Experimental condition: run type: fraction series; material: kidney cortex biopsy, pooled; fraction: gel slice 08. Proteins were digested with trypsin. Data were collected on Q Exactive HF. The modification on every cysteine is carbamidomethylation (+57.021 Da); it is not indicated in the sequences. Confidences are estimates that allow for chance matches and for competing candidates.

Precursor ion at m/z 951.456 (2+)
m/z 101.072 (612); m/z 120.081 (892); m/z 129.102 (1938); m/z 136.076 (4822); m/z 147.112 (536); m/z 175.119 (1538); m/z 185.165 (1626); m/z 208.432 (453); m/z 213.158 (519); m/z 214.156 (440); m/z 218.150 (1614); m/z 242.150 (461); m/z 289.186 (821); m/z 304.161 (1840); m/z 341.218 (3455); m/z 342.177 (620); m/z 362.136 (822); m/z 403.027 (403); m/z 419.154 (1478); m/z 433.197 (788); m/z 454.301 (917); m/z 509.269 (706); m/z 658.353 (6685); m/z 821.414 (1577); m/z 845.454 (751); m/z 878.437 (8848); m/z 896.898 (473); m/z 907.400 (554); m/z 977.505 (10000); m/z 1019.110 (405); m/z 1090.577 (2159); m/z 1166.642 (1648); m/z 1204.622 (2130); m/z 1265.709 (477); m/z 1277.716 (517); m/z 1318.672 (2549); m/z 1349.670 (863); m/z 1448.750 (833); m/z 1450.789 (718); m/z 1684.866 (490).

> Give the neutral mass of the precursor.
By the relation M = (m/z − 1.00728) × 2, M is 1900.897 Da.

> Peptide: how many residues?
16 amino acid residues.

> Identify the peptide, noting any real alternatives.
ESYGFNNIVGYPKEER
Match confidence: 99%
Other contenders: none in contention

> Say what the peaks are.
175.119	y1
304.161	y2
433.197	y3
658.353	y5
821.414	y6
878.437	y7
977.505	y8
1090.577	y9
1204.622	y10
1318.672	y11
362.136	b3-H2O
419.154	b4-H2O
907.400	b8-H2O
342.177	internal NNI
120.081	Imm-F
136.076	Imm-Y
Probable co-eluting peptide: VIQIVINRDDVQGYAAK/2 at m/z 951.53, with y1 147.112, b2 213.158, y2 218.150, y3 289.186, b3 341.218, b4 454.301, y5 509.269, y12 1349.670, y13 1448.750, b13 1450.789